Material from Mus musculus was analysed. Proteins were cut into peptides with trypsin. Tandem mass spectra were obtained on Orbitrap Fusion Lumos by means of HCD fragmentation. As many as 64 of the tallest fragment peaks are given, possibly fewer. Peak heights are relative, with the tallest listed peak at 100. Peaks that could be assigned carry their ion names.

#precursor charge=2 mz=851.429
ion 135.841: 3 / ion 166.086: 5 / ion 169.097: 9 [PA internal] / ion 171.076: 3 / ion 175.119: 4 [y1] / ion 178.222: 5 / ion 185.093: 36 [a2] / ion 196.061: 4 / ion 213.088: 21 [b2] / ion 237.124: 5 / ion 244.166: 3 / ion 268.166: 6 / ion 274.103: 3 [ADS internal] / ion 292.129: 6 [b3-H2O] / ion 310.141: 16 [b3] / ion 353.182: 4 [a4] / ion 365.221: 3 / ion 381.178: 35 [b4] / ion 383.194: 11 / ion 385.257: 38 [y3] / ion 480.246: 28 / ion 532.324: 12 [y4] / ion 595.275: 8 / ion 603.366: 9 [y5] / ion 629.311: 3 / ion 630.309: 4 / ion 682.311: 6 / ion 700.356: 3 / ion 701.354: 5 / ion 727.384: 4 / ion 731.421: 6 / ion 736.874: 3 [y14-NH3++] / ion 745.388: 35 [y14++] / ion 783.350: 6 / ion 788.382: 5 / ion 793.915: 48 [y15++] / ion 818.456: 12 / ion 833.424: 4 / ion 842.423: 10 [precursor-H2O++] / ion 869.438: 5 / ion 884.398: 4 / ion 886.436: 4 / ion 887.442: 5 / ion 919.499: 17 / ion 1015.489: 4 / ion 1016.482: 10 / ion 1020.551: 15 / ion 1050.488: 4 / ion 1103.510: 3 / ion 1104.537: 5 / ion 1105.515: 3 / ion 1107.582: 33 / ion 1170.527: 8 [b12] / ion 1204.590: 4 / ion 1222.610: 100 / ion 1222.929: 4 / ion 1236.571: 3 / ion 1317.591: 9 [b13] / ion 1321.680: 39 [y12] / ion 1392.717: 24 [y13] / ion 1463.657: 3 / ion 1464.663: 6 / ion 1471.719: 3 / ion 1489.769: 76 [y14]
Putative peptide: DPPAADSTTSRAFPLR (prob. 90%)
Elemental formula: C73H116N22O25
Theoretical neutral mass: 1700.8482 Da
Bond coverage: 8 of 15
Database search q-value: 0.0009
Neutral mass: 1700.843 Da
Order not fixed by the main ion series: A5-R11, P14-L15